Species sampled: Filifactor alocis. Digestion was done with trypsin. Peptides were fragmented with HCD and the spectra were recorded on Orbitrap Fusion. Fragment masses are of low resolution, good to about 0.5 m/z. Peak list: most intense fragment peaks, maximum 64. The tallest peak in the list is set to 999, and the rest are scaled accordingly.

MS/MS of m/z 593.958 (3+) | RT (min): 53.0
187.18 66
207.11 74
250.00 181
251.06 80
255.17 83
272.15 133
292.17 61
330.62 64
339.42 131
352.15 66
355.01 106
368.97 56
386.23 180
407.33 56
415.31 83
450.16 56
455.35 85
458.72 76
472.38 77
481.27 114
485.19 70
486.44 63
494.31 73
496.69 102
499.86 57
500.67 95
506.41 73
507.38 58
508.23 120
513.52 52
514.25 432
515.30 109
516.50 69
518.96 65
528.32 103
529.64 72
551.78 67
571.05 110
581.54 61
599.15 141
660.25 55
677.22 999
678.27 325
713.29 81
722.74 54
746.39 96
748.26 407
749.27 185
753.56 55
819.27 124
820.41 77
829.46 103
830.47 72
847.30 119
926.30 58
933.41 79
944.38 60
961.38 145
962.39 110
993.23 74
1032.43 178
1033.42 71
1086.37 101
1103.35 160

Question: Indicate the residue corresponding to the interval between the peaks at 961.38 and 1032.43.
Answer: Measured gap 71.05 versus residue mass 71.04: a match to alanine (A).

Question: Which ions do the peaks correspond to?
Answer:
a2	250.00
y2	272.15
y5++	339.42
y3	386.23
b7-H2O++	415.31
b8++	481.27
y4	514.25
y4 isotope	515.30
b4	528.32
b5	599.15
y5-NH3	660.25
y5	677.22
y5 isotope	678.27
y6	748.26
y6 isotope	749.27
y7	819.27
y7 isotope	820.41
b7	847.30
y8	933.41
b8-NH3	944.38
b8	961.38
b8 isotope	962.39
b9	1032.43
b9 isotope	1033.42
b10	1103.35

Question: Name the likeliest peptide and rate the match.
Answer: NYIHAFTNAAYQNPR
Confidence: 0.99

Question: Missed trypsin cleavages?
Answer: The peptide contains none.

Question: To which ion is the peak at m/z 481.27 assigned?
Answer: At m/z 481.27: b8++, corresponding to the first 8 residues (NYIHAFTN), charge 2+.

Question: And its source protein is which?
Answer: Glutaconyl-CoA decarboxylase subunit alpha (gcdA, D6GTN3), residues 549 to 563.